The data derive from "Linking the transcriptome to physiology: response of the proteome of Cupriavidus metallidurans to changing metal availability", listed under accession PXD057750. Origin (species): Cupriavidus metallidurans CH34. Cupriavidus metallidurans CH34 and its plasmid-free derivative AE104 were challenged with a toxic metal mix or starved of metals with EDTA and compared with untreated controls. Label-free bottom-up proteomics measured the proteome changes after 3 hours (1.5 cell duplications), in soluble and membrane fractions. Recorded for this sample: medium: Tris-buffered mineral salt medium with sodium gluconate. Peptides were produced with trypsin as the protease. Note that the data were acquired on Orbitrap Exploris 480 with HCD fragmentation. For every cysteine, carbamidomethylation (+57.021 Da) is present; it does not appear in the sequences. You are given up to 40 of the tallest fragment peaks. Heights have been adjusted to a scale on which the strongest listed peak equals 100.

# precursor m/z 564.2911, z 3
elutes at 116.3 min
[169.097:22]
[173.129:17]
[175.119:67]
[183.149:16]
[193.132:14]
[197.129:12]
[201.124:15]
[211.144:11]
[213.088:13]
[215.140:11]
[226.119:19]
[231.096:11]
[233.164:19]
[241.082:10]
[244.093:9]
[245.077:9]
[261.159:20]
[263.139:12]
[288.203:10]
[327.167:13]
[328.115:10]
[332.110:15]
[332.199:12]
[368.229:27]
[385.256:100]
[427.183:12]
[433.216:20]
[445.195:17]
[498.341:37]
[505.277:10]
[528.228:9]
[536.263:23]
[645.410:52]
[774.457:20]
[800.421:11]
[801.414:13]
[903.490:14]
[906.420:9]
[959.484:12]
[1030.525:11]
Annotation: {"175.119": "y1+ +R", "288.203": "y2+ +L", "385.256": "y3+ +P", "193.132": "y3++", "498.341": "y4+ +L", "645.410": "y5+ +F", "774.457": "y6+ +E", "903.490": "y7+ +E", "201.124": "b2+ +LS", "445.195": "b4+ +DE", "368.229": "y3-NH3+", "427.183": "b4-H2O+", "173.129": "a2+", "183.149": "LP-CO internal", "197.129": "LT-H2O internal", "211.144": "LP internal", "213.088": "TE-H2O internal", "215.140": "LT internal", "231.096": "TE internal", "233.164": "FL-CO internal", "245.077": "DE internal", "261.159": "FL internal", "332.110": "SDE internal"}
Peptide call: LSDELTEEEFLPLR, probability 0.99
PTMs: none
Chemical formula: C75H119N17O27
Monoisotopic mass: 1689.8461 Da
Backbone bonds with an ion: 9 of 13
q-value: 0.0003
Organism: Cupriavidus metallidurans
Neutral mass: 1689.851 Da